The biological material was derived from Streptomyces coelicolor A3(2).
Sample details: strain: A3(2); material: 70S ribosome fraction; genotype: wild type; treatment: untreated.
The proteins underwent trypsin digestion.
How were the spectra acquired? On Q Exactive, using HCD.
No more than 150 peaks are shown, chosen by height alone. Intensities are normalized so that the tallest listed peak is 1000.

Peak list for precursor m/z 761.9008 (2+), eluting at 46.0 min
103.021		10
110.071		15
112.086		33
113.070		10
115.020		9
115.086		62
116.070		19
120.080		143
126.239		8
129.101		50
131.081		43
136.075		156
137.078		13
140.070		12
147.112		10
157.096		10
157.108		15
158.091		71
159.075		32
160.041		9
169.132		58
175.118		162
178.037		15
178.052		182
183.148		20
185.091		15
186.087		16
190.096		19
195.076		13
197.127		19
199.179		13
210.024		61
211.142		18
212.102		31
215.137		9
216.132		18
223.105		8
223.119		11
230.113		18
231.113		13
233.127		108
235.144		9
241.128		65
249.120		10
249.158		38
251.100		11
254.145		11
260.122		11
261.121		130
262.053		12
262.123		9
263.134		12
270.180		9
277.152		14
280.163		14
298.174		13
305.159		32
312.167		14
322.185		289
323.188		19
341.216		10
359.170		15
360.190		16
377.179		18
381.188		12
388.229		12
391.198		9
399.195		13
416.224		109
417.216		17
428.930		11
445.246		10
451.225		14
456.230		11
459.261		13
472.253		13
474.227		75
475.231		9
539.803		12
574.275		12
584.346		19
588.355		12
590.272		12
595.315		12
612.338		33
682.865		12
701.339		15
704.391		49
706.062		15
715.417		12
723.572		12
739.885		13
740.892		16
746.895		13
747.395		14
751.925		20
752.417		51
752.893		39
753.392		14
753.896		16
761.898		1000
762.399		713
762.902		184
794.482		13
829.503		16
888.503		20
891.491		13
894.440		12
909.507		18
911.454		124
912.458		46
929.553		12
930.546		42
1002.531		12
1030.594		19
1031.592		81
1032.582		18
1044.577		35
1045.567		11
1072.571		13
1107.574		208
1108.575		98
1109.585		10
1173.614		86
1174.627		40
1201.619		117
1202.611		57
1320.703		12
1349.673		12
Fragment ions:
175.118 → y1 +R
322.185 → y2 +F
451.225 → y3 +E
911.454 → y7
456.230 → y7²⁺
1107.574 → y9 +PV
682.865 → y11²⁺ +TR
159.075 → b2 +SA
260.122 → b3 +T
416.224 → b4 +R
612.338 → b6 +PV
909.507 → b9 +PLS
1072.571 → b10 +Y
1201.619 → b11 +E
157.108 → y1-H2O
158.091 → y1-NH3
305.159 → y2-NH3
399.195 → b4-NH3
595.315 → b6-NH3
891.491 → b9-H2O
131.081 → a2
388.229 → a4
584.346 → a6
1044.577 → a10
1173.614 → a11
752.893 → p-H2O²⁺
761.898 → p²⁺
169.132 → internal PV-CO
183.148 → internal PL-CO
197.127 → internal PV
211.142 → internal PL
223.105 → internal SY-CO
251.100 → internal SY
280.163 → internal PLS-H2O
298.174 → internal PLS
112.086 → immonium R-NH3
120.080 → immonium F
136.075 → immonium Y
137.078 → immonium Y M+1
323.188 → y2 M+1
753.392 → p-H2O²⁺ M+1
753.896 → p-H2O²⁺ M+2
762.399 → p²⁺ M+1
762.902 → p²⁺ M+2
912.458 → y7 M+1
1108.575 → y9 M+1
1109.585 → y9 M+2
1174.627 → a11 M+1
Peptide: SATRPVPLSYEFR
Conf.: 99%
Chemical formula: C69H107N19O20 | Mass error: -4.5 ppm | Cleavages seen: 8 of 12 | Precursor neutral mass: 1521.787 Da
Apparently also in the isolation window: QTFLTTLQKGQVR/2 at m/z 760.43, with b2 230.113, b3 377.179, y4 459.261, y6 715.417, y9 1030.594